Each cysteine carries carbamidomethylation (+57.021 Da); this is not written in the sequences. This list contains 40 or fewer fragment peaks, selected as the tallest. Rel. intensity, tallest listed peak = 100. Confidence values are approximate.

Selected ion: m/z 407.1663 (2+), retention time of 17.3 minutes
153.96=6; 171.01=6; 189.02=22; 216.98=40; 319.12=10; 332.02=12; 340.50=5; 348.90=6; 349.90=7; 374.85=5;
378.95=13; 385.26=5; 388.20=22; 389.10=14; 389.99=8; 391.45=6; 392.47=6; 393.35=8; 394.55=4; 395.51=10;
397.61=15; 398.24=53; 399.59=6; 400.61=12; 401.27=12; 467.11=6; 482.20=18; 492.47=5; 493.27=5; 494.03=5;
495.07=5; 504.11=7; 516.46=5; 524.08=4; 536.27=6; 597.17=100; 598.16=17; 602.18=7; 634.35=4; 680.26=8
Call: SEDYGKD
Match confidence: 98%
Modified residues: none | Formula: C33H48N8O16 | Calculated monoisotopic mass: 812.3188 Da | Precursor mass error: -1.0 ppm | Backbone bonds with an ion: 4 of 6 | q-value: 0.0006 | Neutral mass: 812.318 Da
Ions assigned: a2 (189.02), b2 (216.98), y3 (319.12), b3 (332.02), prec-H2O++ (398.24), a4 (467.11), y4 (482.20), b4 (495.07), y5 (597.17), y5 13C (598.16), b6 (680.26)

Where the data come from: Instrument: Orbitrap Fusion ETD, CID. Fragment m/z values are accurate only to about 0.5. The sample consists of synthetic peptides.